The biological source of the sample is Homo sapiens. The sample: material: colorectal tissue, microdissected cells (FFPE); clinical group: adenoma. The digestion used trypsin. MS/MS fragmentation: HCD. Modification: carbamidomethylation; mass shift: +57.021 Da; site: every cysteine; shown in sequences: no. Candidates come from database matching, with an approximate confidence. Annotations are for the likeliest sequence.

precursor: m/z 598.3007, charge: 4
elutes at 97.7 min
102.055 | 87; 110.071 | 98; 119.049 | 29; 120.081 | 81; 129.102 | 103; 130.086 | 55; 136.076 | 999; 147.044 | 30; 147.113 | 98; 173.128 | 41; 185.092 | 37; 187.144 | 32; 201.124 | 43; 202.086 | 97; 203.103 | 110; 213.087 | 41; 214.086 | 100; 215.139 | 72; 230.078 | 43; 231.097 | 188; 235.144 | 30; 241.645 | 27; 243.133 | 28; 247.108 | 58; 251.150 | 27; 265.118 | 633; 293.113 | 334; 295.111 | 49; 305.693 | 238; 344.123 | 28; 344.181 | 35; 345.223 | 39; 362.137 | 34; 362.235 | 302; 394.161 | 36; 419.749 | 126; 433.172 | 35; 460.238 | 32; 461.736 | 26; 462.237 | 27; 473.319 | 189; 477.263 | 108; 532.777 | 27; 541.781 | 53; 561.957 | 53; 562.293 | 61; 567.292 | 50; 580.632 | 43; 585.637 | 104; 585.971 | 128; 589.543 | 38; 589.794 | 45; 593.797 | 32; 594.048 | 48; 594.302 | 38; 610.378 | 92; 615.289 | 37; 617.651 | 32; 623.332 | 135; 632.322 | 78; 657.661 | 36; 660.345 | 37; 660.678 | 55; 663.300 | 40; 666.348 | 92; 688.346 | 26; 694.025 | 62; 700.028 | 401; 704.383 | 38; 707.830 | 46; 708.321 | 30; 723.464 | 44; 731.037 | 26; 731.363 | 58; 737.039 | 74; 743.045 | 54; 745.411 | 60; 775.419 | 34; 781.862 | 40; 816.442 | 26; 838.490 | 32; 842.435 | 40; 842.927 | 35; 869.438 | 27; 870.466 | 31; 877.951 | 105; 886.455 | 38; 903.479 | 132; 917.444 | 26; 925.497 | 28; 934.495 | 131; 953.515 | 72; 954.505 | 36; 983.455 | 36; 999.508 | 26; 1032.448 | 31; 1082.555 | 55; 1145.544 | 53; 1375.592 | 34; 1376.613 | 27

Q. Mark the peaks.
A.
| m/z | ion |
|---|---|
| 102.055 | Imm-E |
| 110.071 | Imm-H |
| 129.102 | y_1-H2O |
| 130.086 | y_1-NH3 |
| 136.076 | Imm-Y |
| 147.113 | y_1 |
| 203.103 | internal ET-CO |
| 213.087 | internal ET-H2O |
| 215.139 | internal EL-CO |
| 231.097 | internal ET |
| 243.133 | internal EL |
| 251.150 | internal IH |
| 265.118 | a_2 |
| 293.113 | b_2 |
| 305.693 | y_5++ |
| 344.181 | internal TEL |
| 362.235 | y_6++ |
| 394.161 | b_3 |
| 419.749 | y_7++ |
| 473.319 | y_4 |
| 477.263 | y_8++ |
| 532.777 | y_9-H2O++ |
| 541.781 | y_9++ |
| 561.957 | y_14+++ |
| 562.293 | y_14+++ 13C |
| 585.637 | y_15+++ |
| 585.971 | y_15+++ 13C |
| 593.797 | prec-H2O++++ |
| 594.048 | prec-NH3++++ |
| 594.302 | prec-NH3++++ 13C |
| 610.378 | y_5 |
| 623.332 | y_16+++ |
| 666.348 | y_17+++ |
| 700.028 | y_18+++ |
| 723.464 | y_6 |
| 743.045 | y_19+++ |
| 838.490 | y_7 |
| 842.435 | y_14++ |
| 869.438 | y_15-NH3++ |
| 877.951 | y_15++ |
| 925.497 | y_16-H2O++ |
| 934.495 | y_16++ |
| 953.515 | y_8 |
| 1082.555 | y_9 |

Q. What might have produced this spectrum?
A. YETELAMRQSVEN(+0.98)DIHGLRK - high

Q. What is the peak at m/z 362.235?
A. Peak m/z 362.235 -> y_6++: the last 6 residues (IHGLRK), charge 2+.

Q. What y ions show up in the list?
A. y1, y4, y5, y6, y7, y8, y9, y14, y15, y16, y17, y18 and y19.

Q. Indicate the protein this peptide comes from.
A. Keratin, type I cytoskeletal 18 (KRT18, P05783), residues 168 to 187.

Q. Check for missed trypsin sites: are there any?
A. 2, after R8 and R19.